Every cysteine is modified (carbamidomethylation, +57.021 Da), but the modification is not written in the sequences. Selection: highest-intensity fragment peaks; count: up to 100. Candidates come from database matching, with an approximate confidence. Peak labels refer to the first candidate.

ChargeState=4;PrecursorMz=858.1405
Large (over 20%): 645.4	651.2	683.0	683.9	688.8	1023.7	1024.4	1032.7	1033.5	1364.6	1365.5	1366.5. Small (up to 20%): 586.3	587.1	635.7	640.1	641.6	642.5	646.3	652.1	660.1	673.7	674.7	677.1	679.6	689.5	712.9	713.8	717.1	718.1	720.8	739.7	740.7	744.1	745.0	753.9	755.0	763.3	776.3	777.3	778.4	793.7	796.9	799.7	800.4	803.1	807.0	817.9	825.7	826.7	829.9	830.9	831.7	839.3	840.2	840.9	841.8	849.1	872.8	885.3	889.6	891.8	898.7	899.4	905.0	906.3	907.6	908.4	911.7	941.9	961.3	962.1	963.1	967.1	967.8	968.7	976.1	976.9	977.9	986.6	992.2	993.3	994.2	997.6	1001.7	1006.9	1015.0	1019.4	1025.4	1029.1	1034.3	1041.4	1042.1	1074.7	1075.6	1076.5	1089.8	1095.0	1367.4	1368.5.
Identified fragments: y6 777.3, y12 1365.5, y17(3+) 641.6, b6 717.1, b11(2+) 673.7, b15(2+) 907.6, b16(2+) +H 976.1, b16(3+) 651.2, b17(2+) +I 1032.7, b17(3+) 688.8, b16-H2O(2+) 967.1, b17-H2O(2+) 1023.7, y8 or b8 993.3, b6 iso1 718.1, y6 iso1 778.4, y12 iso1 1366.5
Ranked matches: {"ESEKENYLSEHCPPLHIPGSMSEVQ(deam)ELCK picked at isotope +1": "60%", "ESEKEN(deam)YLSEHCPPLHIPGSMSEVQELCK picked at isotope +1": "30%"}
Measured neutral mass: 3428.533 Da (M+1 peak)

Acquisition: Digestion of the proteins employed trypsin. Fragmentation: CID. Low-resolution MS/MS; allow 0.5 m/z on fragment masses.